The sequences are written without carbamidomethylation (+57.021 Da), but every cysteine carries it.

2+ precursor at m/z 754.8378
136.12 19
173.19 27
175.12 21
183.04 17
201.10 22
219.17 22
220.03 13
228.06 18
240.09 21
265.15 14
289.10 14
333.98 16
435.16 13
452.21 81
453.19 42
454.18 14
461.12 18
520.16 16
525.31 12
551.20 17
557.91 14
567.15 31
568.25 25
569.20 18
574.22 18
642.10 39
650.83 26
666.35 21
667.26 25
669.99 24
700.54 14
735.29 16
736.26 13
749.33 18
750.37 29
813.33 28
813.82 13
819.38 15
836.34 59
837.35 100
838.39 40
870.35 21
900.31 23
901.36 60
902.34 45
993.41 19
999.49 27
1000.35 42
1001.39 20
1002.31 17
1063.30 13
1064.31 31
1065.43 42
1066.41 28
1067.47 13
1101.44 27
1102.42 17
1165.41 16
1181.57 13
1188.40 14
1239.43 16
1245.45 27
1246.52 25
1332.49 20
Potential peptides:
  LSGSTYSM(ox)VDYNR (prob. 99%)
Elemental formula: C63H97N17O24S | Calculated monoisotopic mass: 1507.6613 Da | Intensity explained: 22% | Source protein: Aspartyl/glutamyl-tRNA(Asn/Gln) amidotransferase subunit B (gatB, Q10XY9) | Protein's organism: Trichodesmium erythraeum | Neutral mass: 1507.661 Da | Order not fixed by the main ion series: L1-S2, G3-T5
Peak labels: immonium Y (136.12) | a2 (173.19) | y1 (175.12) | b2-H2O (183.04) | b2 (201.10) | b3-H2O (240.09) | y2 (289.10) | y3-NH3 (435.16) | y3 (452.21) | y4 (567.15) | y5 (666.35) | y6 (813.33) | y7 (900.31) | y8 (1063.30)

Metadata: The analysed material came from Trichodesmium erythraeum IMS101. Experimental condition: strain: IMS101. Digestion: trypsin. Spectra from Orbitrap Fusion. MS2 resolution: low (0.5 m/z tolerance).